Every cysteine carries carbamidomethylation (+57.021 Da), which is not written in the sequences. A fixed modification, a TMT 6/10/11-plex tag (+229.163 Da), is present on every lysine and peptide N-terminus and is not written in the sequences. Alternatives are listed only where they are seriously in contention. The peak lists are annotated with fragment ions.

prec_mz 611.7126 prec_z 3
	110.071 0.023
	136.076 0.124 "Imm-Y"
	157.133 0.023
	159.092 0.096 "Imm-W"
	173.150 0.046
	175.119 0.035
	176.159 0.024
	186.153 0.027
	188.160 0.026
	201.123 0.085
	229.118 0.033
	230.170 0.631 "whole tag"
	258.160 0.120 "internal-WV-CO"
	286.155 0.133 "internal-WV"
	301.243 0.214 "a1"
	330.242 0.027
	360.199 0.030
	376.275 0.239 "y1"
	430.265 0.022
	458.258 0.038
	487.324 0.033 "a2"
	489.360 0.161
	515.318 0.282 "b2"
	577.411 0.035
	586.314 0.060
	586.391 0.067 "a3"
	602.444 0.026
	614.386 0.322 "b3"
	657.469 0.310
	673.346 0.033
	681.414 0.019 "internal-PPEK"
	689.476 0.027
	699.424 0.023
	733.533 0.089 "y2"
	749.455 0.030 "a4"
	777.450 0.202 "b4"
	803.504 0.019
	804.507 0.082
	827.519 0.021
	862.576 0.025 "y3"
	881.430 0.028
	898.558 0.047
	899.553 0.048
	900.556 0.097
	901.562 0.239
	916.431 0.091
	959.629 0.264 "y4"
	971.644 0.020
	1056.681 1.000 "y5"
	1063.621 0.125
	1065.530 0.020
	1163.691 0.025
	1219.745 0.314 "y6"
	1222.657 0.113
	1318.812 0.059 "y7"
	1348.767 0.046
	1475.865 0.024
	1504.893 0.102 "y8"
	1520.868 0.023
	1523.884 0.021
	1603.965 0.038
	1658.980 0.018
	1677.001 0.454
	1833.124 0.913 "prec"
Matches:
* VWVYPPEKK [high, 99%]
Formula: C81[13C]12H144N15[15N]3O19
Calculated mass: 1832.1169 Da
Explained intensity: 66%
Bond coverage: 8 of 8
Protein: Hemopexin (HPX, P02790)
Residues: 116-124
Neutral mass: 1832.116 Da
Order taken from the database: none

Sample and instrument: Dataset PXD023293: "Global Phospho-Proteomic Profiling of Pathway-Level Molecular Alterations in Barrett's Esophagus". Organism(s): Homo sapiens. Sample details: material: esophageal biopsy; multiplexed: Barrett's esophagus, paired adjacent normal and non-Barrett's control biopsies. The proteins were cleaved with trypsin. MS used: Q Exactive HF-X. Fragment peaks have been charge-reduced to 1+ wherever their charge could be determined.